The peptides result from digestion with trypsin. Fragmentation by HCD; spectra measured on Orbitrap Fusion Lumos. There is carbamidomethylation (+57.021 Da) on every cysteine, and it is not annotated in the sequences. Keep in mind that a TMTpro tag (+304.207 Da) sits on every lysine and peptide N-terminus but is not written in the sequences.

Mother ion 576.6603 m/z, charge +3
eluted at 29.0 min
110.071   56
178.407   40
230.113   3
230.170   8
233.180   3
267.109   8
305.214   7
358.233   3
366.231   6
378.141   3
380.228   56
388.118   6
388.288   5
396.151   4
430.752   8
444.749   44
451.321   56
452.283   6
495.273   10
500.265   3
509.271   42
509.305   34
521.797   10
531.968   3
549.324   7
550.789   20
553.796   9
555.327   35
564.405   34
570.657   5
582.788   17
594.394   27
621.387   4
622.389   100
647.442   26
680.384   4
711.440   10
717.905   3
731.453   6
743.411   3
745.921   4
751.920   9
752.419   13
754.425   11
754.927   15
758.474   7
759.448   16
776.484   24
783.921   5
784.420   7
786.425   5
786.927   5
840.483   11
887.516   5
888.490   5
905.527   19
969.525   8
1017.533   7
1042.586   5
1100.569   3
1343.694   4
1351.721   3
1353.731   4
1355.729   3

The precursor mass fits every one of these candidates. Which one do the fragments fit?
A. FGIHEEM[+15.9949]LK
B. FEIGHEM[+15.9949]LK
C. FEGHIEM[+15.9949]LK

Answer: A
b and y ions with a match: 16 for A, 10 for B and 10 for C.

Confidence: 0.99
Annotated peaks: 451.32 [y1] | 564.41 [y2] | 711.44 [y3] | 840.48 [y4] | 969.53 [y5] | 553.80 [y6 2+] | 452.28 [b1] | 509.31 [b2] | 622.39 [b3] | 759.45 [b4] | 380.23 [b4 2+] | 888.49 [b5] | 444.75 [b5 2+] | 1017.53 [b6] | 509.27 [b6 2+] | 582.79 [b7 2+] | 647.44 [y3-CH4SO] | 776.48 [y4-CH4SO] | 905.53 [y5-CH4SO] | 1042.59 [y6-CH4SO] | 521.80 [y6-CH4SO 2+] | 500.27 [b6-H2O 2+] | 1100.57 [b7-CH4SO] | 594.39 [a3] | 731.45 [a4] | 555.33 [parent-CH4SO 3+] | 570.66 [parent-H2O 3+] | 267.11 [internal-HE] | 378.14 [internal-HEE-H2O] | 396.15 [internal-HEE] | 110.07 [immonium H] | 305.21 [cleaved tag]